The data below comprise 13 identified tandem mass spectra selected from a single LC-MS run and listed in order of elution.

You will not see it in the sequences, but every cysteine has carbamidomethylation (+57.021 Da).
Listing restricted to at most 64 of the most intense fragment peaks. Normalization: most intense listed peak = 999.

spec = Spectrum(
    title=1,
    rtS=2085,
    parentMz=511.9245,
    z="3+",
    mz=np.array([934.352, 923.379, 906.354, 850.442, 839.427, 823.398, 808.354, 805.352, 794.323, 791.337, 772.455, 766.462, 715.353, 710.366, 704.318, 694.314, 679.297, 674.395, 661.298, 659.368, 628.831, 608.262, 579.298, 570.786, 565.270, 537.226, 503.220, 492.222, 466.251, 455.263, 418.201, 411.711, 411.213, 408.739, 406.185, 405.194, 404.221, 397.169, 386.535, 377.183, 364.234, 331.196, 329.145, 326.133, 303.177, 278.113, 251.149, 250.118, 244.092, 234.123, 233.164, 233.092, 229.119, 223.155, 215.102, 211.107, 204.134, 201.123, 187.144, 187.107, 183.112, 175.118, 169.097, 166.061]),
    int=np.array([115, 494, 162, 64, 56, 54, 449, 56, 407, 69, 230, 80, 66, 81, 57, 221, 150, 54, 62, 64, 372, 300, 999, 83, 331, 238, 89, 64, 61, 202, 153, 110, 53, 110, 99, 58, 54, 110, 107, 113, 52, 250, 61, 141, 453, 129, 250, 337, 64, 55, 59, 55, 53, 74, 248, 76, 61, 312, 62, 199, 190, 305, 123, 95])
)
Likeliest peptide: NYVPEDEDLKRR (99%)
Source protein: Coiled-coil domain containing 12 (Ccdc12, G3HKS3) | Protein's organism: Cricetulus griseus | Stretches of unproven order: P4-E5, E7-R11
Peak labels:
175.118 → y1
250.118 → a2
278.113 → b2
377.183 → b3
386.535 → y9+++
408.739 → y6++
466.251 → y7++
570.786 → y9-NH3++
579.298 → y9++
628.831 → y10++
710.366 → y11++
Further peaks fit a co-eluting peptide: VDNEFDQR (2+), giving b2 215.102, y2 303.177, b3 329.145, y3 418.201, y4 565.270, y5 694.314, y6 808.354, y7 923.379

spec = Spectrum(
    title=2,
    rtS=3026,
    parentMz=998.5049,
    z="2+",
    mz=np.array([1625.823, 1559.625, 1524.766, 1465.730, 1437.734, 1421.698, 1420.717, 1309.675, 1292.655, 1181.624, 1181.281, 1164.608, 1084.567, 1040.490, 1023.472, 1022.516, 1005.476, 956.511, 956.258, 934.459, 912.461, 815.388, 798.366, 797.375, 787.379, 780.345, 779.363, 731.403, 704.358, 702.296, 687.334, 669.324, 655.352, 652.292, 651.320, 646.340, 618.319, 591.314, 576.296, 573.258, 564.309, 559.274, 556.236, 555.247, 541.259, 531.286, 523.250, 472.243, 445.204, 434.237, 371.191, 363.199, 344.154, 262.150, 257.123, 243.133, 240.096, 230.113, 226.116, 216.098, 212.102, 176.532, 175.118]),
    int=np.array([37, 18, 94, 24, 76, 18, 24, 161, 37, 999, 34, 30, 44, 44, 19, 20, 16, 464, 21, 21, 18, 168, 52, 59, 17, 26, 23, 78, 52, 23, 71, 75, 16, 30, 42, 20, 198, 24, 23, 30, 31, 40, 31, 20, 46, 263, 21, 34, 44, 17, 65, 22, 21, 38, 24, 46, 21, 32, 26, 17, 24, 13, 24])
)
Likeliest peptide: LEQTSQQPQPQLSPATSR (99%)
Stretches of unproven order: L1-E2, P10-Q11
Peak labels:
175.118 → y1
212.102 → internal-QT-H2O
216.098 → internal-SQ
226.116 → internal-QP
230.113 → internal-QT
243.133 → b2
257.123 → internal-QQ
262.150 → y2
344.154 → internal-SQQ
363.199 → y3
371.191 → b3
434.237 → y4
445.204 → internal-QTSQ
472.243 → b4
531.286 → y5
541.259 → b5-H2O
559.274 → b5
564.309 → internal-PQPQL
591.314 → y11++
618.319 → y6
646.340 → y12-H2O++
655.352 → y12++
669.324 → b6-H2O
687.334 → b6
731.403 → y7
797.375 → b7-H2O
798.366 → b7-NH3
815.388 → b7
956.511 → y9
1023.472 → b9-NH3
1040.490 → b9
1084.567 → y10
1164.608 → y11-NH3
1181.624 → y11
1292.655 → y12-NH3
1309.675 → y12
1420.717 → y13-NH3
1437.734 → y13
1465.730 → b13
1524.766 → y14
1625.823 → y15

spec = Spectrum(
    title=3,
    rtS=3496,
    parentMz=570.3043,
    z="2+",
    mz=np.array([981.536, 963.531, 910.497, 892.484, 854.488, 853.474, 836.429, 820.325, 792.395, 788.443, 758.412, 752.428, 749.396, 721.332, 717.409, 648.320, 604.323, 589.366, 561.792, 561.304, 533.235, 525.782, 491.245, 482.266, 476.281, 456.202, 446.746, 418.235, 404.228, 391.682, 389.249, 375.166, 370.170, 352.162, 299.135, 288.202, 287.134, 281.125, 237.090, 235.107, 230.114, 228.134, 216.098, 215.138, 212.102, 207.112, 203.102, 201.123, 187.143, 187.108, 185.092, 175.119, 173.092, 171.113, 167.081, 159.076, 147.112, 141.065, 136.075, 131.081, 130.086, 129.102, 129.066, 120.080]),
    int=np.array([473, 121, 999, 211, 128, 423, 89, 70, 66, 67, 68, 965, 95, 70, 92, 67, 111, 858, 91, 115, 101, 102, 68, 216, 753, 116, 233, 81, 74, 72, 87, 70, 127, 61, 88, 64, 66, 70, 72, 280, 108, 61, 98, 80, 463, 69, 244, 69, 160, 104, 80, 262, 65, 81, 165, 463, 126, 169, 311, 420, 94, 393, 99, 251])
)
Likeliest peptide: ASAGTYISTLR (99%)
Stretches of unproven order: A1-S2
Peak labels:
129.066 → internal-AG
131.081 → a2
136.075 → Y immonium
141.065 → b2-H2O
159.076 → b2
175.119 → y1
187.143 → internal-TL-CO
201.123 → internal-IS
212.102 → b3-H2O
215.138 → internal-TL
216.098 → internal-SAG
230.114 → b3
287.134 → b4
288.202 → y2
370.170 → b5-H2O
389.249 → y3
418.235 → y7-H2O++
446.746 → y8-H2O++
476.281 → y4
482.266 → y9-H2O++
525.782 → y10-H2O++
533.235 → b6-H2O
561.304 → parent-H2O++
561.792 → parent-NH3++
589.366 → y5
752.428 → y6
853.474 → y7
892.484 → y8-H2O
910.497 → y8
963.531 → y9-H2O
981.536 → y9

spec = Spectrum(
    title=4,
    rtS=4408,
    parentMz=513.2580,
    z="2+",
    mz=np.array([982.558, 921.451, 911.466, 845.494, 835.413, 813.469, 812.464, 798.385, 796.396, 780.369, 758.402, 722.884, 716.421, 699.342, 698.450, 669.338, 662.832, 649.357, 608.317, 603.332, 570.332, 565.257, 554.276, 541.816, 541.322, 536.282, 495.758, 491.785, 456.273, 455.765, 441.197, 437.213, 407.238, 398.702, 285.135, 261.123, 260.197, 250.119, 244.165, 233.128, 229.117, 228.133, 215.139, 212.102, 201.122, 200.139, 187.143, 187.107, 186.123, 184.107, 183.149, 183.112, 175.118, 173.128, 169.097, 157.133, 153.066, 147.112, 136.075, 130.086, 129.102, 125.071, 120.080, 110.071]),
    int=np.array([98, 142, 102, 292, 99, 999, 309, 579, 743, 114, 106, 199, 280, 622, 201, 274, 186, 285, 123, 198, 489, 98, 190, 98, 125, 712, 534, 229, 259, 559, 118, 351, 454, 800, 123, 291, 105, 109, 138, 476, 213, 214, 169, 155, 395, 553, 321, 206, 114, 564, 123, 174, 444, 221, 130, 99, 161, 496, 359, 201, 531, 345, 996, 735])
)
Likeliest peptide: NLESYIMR (85%)
Stretches of unproven order: S4-M7
Peak labels:
136.075 → Y immonium
175.118 → y1
200.139 → a2
228.133 → b2
669.338 → y5
780.369 → y6-H2O
798.385 → y6
911.466 → y7
Further peaks fit a co-eluting peptide: IDPYVFDR (2+), giving b2 229.117, y3 437.213, y4 536.282, y5 699.342, y6 796.396

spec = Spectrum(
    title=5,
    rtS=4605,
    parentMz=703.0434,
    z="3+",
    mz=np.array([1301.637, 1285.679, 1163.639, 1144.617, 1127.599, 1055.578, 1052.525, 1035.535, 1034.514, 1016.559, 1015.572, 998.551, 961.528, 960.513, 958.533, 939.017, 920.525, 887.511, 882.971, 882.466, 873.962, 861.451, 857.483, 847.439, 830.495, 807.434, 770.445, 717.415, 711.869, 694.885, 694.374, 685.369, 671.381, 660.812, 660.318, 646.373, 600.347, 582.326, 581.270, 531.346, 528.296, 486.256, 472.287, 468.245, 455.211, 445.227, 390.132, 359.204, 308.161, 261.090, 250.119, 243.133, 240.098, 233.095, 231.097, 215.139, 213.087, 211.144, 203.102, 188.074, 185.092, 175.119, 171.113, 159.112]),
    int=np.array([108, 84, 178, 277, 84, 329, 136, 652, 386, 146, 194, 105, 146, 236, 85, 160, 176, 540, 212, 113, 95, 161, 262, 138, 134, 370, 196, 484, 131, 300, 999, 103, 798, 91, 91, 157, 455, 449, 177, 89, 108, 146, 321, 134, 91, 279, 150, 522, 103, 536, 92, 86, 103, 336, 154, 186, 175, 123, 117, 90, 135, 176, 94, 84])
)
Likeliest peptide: ETIELVHTEPTSVAQLPSR (90%)
Stretches of unproven order: E1-T2, E4-V6, T8-E9, P17-S18
Peak labels:
175.119 → y1
203.102 → a2
213.087 → b2-H2O
231.097 → b2
359.204 → y3
455.211 → b4-H2O
472.287 → y4
528.296 → y10++
600.347 → y5
671.381 → y6
685.369 → b6
711.869 → y13++
770.445 → y7
857.483 → y8
873.962 → y16-NH3++
882.466 → y16++
882.971 → y16++ M+1
939.017 → y17++
958.533 → y9
1034.514 → b9-H2O
1052.525 → b9
1055.578 → y10
1285.679 → y12
Further peaks fit a co-eluting peptide: MEEQGLADASLLK (2+), giving b2 261.090, b3 390.132, y5 531.346, y6 646.373, y7 717.415, y8 830.495, y10 1015.572, y11 1144.617

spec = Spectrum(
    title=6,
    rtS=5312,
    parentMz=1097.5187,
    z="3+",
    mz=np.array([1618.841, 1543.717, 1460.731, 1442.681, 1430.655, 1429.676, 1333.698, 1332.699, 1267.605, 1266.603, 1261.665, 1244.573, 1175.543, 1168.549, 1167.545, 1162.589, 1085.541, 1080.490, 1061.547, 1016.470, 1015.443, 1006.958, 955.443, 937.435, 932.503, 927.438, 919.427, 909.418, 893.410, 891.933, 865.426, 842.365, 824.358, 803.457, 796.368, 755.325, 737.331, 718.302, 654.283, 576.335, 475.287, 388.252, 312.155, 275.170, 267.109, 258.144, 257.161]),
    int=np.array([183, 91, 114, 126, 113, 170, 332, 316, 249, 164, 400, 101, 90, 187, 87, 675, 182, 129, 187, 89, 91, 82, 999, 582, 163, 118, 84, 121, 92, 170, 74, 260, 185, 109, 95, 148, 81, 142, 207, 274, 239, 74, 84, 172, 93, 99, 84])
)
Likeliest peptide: HETASQTSLPDVYNEGTQAVTEENITSLQK (99%)
Stretches of unproven order: H1-E2, T3-Q6, P10-D11, G16-T17, N24-I25, Q29-K30
Peak labels:
257.161 → y2-H2O
258.144 → y2-NH3
267.109 → b2
275.170 → y2
312.155 → internal-PDV
388.252 → y3
475.287 → y4
576.335 → y5
654.283 → b6
718.302 → internal-PDVYNE
737.331 → b7-H2O
755.325 → b7
803.457 → y7
824.358 → b8-H2O
842.365 → b8
865.426 → y16-H2O++
932.503 → y8
937.435 → b9-H2O
955.443 → b9
1006.958 → b19-NH3++
1015.443 → b19++
1061.547 → y9
1162.589 → y10
1167.545 → b11
1168.549 → y21++
1244.573 → b23++
1261.665 → y11
1266.603 → b12
1267.605 → b12 M+1
1332.699 → y12
1333.698 → y12 M+1
1429.676 → b13
1460.731 → y13
1543.717 → b14
1618.841 → y15

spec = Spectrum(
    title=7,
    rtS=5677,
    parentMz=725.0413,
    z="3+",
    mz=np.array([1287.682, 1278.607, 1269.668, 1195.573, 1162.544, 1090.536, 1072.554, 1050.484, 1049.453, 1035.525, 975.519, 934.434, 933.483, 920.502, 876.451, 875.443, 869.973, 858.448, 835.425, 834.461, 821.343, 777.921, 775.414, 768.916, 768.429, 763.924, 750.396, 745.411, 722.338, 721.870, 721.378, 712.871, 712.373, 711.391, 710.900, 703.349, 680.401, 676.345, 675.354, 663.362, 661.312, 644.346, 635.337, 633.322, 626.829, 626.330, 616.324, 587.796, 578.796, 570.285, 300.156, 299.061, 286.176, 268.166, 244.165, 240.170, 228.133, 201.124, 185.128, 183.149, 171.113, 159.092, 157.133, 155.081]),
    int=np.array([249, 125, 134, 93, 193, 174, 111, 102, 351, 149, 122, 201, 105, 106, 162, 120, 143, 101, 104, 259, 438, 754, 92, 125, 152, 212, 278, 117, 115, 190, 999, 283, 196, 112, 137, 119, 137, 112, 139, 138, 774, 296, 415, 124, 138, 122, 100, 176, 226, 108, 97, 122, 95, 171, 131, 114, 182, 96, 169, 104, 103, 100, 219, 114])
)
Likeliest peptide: AILGAAAEAPLCDGLSTSSLQK (90%)
Stretches of unproven order: A1-I2, L3-A9, P10-L11, G14-L15, T17-K22
Peak labels:
157.133 → a2
185.128 → b2
663.362 → y6
703.349 → y13++
750.396 → y7
768.429 → b9
920.502 → y9
1035.525 → y10
1195.573 → y11
Further peaks fit a co-eluting peptide: QVASHVGLHSASIPGILALDLCPSDTNK (4+), giving b2 228.133, y6 661.312, y7 821.343, y9 1049.453, y10 1162.544, b13 1287.682

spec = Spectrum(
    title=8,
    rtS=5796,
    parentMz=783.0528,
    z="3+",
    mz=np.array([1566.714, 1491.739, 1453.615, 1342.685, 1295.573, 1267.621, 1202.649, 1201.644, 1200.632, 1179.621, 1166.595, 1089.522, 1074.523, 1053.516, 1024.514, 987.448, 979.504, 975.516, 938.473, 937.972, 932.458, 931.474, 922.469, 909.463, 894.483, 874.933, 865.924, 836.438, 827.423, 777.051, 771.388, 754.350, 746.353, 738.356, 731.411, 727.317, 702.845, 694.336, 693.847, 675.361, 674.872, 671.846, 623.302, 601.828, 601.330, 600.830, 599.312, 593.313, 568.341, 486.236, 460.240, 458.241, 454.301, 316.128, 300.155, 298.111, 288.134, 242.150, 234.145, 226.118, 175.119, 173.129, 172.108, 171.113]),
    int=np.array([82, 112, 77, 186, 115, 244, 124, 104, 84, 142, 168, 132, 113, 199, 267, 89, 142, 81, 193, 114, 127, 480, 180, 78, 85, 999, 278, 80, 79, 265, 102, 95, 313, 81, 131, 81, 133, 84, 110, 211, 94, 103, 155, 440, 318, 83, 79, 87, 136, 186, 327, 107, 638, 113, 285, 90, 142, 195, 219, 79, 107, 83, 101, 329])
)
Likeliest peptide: QADGTGFQSIYSLDKLYPESK (90%)
Stretches of unproven order: Q1-A2, D3-T5, F7-I10, S12-L13, D14-L16, P18-E19, S20-K21
Peak labels:
172.108 → a2
234.145 → y2
460.240 → y4
623.302 → y5
671.846 → y11++
777.051 → parent-H2O+++
827.423 → y14-NH3++
909.463 → y15++
937.972 → y16++
938.473 → y16++ M+1
979.504 → y8
987.448 → b10-H2O
1074.523 → y19++
1179.621 → y10
1342.685 → y11

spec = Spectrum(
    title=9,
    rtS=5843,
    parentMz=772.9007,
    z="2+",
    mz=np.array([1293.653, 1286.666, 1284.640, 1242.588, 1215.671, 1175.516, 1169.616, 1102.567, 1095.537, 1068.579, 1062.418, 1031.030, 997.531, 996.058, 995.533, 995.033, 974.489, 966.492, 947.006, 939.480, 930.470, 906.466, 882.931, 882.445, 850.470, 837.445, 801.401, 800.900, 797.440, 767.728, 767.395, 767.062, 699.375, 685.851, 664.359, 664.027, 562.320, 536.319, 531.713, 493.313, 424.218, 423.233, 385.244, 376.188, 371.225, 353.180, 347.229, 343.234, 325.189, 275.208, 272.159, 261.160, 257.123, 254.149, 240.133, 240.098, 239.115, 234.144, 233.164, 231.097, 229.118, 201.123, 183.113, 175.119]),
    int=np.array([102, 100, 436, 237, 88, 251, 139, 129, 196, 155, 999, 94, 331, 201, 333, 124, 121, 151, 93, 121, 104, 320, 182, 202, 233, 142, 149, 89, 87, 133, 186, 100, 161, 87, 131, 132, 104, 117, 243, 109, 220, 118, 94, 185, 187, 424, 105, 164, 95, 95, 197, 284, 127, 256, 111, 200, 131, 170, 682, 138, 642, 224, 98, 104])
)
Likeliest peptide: FLDTAFDLEAFKK (99%)
Stretches of unproven order: D7-E9, A10-F11
Peak labels:
233.164 → a2
261.160 → b2
275.208 → y2
376.188 → b3
493.313 → y4
699.375 → y12++
850.470 → y7
997.531 → y8
1068.579 → y9
1169.616 → y10
1284.640 → y11
Further peaks fit a co-eluting peptide: QQLALYTEKFEEFQNTLSK (3+), giving y2 234.144, b2 257.123, y3 347.229, y5 562.320, y7 837.445, y8 966.492, y9 1095.537

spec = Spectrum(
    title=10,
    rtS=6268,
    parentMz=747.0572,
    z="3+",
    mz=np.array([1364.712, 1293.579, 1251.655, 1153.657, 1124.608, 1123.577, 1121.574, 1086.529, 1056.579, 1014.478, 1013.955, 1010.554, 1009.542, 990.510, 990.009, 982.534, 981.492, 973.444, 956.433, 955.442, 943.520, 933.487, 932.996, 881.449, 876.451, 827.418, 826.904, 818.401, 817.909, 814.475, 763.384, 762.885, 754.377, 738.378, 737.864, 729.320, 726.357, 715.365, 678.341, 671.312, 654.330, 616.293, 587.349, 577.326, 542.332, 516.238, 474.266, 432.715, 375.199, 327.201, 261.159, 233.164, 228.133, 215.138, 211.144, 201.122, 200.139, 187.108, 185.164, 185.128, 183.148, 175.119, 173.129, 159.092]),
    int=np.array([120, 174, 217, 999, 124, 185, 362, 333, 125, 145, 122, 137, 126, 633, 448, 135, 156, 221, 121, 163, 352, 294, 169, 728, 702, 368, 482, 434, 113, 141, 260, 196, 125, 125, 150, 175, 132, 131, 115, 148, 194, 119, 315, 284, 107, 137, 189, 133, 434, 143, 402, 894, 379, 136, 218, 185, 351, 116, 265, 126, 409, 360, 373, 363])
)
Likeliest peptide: SKGDQPLCSIPIENILAVER (90%)
Stretches of unproven order: S1-Q5, P6-S9, P11-I12, N14-I15, A17-E19
Peak labels:
175.119 → y1
474.266 → y4
516.238 → b5
577.326 → y10++
587.349 → y5
814.475 → y7
817.909 → b15-H2O++
818.401 → b15-NH3++
826.904 → b15++
943.520 → y8
955.442 → b9-H2O
973.444 → b9
1086.529 → b10
1153.657 → y10

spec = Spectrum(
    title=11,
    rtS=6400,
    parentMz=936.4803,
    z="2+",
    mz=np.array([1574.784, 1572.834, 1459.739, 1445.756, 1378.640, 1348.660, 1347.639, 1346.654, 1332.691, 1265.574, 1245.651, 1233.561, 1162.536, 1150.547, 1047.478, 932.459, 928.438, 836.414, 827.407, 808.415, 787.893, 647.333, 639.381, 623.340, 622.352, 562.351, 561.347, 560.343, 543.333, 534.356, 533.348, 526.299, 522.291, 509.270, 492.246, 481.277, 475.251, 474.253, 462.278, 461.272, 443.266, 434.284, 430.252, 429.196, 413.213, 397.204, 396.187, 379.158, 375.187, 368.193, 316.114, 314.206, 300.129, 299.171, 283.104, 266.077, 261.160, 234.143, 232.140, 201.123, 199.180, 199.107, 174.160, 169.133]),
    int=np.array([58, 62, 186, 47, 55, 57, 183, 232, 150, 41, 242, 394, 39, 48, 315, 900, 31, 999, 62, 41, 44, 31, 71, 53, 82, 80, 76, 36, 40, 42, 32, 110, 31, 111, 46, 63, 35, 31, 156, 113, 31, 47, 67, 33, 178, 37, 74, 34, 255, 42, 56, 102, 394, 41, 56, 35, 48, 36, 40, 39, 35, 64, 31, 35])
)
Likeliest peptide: NGQILLWDPSTGMQVGR (90%)
Source protein: Notchless protein homolog 1 (Nle1, A0A9J7GD12) | Protein's organism: Cricetulus griseus | Stretches of unproven order: N1-Q3, P9-T11, G12-V15, G16-R17
Peak labels:
232.140 → y2
283.104 → b3-NH3
299.171 → internal-GQI
300.129 → b3
396.187 → b4-NH3
413.213 → b4
509.270 → b5-NH3
526.299 → b5
622.352 → b6-NH3
639.381 → b6
647.333 → y6
932.459 → y9
1047.478 → y10
1233.561 → y11
1346.654 → y12
1459.739 → y13
1572.834 → y14

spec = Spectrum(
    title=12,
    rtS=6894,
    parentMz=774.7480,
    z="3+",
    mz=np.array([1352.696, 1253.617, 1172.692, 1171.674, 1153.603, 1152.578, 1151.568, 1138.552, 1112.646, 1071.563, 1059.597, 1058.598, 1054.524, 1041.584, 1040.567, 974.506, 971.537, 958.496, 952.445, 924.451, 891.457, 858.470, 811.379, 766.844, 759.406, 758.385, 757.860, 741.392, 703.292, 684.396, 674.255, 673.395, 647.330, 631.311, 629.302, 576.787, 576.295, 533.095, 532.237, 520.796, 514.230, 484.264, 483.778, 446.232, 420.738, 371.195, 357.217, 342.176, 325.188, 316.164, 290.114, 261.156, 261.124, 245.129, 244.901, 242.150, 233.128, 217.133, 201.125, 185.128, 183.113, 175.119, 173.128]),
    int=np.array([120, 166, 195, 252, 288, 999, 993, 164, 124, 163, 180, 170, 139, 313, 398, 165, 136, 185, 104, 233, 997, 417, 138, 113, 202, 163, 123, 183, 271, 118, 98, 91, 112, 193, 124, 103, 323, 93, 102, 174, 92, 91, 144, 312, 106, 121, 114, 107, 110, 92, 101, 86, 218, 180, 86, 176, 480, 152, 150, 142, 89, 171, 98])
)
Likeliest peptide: KVEPFASVISLPYPFASEVNK (99%)
Stretches of unproven order: K1-E3, P4-S7, P14-F15, S17-V19, N20-K21
Peak labels:
173.128 → internal-IS-CO
183.113 → internal-IS-H2O
201.125 → internal-IS
217.133 → internal-PF-CO
233.128 → internal-PY-CO
245.129 → internal-PF
261.124 → internal-PY
261.156 → y2
316.164 → internal-PFA
357.217 → b3
371.195 → b7-H2O++
420.738 → b8-H2O++
446.232 → y8++
520.796 → b10-H2O++
532.237 → internal-PFASE
576.295 → y5
631.311 → internal-PFASEV
647.330 → y6
741.392 → b7-H2O
759.406 → b7
858.470 → b8
891.457 → y8
971.537 → b9
974.506 → y18-H2O++
1040.567 → b10-H2O
1054.524 → y9
1058.598 → b10
1059.597 → b10 M+1
1151.568 → y10
1152.578 → y10 M+1
1171.674 → b11

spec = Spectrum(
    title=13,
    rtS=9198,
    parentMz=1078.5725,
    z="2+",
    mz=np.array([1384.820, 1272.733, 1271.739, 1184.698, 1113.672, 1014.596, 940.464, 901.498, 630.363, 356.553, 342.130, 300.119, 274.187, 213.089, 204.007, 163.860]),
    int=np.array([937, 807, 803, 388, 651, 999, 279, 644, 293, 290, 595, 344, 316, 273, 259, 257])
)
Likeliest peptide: DTTPDELLSAVLTAVLQDVR (90%)
Stretches of unproven order: D1-L7, T13-V15, L16-D18, V19-R20
Peak labels:
213.089 → internal-PD
274.187 → y2
300.119 → b3-H2O
342.130 → internal-PDE
630.363 → y5
901.498 → y8
1014.596 → y9
1113.672 → y10
1184.698 → y11
1271.739 → y12
1272.733 → y12 M+1
1384.820 → y13

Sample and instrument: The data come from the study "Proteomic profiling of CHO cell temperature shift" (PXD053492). Sampled organism(s): Cricetulus griseus. Recorded for this sample: strain: CHO-K1 (monoclonal antibody producing); material: cells; medium: SFM-II; treatment: temperature shift to 31 °C. Proteolysis: trypsin. Spectra were acquired by HCD fragmentation; the instrument was Orbitrap Eclipse.